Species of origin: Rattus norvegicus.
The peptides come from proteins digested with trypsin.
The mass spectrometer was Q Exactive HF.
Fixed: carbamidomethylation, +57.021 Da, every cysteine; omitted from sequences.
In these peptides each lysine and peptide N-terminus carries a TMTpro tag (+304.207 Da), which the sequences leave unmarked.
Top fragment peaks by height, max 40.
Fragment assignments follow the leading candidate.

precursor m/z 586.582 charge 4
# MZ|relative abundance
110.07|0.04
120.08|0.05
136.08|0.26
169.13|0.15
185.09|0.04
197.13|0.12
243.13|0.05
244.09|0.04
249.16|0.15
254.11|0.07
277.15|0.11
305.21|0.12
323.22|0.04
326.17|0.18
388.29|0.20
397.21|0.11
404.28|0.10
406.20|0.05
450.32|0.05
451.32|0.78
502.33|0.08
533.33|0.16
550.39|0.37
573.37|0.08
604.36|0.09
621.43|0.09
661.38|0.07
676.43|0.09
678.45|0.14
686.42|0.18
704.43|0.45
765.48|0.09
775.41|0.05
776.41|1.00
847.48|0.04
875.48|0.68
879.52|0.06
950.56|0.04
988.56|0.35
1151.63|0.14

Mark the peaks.
136.08 is Y immonium | 243.13 is internal IE | 244.09 is internal AGD | 249.16 is internal IY-CO | 277.15 is internal IY | 305.21 is cleaved tag | 404.28 is b1 | 406.20 is internal YIE | 451.32 is y1 | 533.33 is b2 | 550.39 is y2 | 604.36 is b3 | 621.43 is y3 | 661.38 is b4 | 678.45 is y4 | 765.48 is y5 | 776.41 is b5 | 847.48 is a6 | 875.48 is b6 | 879.52 is y6 | 950.56 is y7 | 988.56 is b7 | 1151.63 is b8

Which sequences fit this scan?
VEAGDVIYIEANSGAVK (confident)

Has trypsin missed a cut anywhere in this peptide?
None were missed.

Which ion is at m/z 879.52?
The peak at m/z 879.52 belongs to y6, i.e. the last 6 residues (NSGAVK), charge 1+.

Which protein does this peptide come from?
RuvB-like 1 (Ruvbl1, P60123), residues 185 to 201; number of other genes with the same peptide: 1.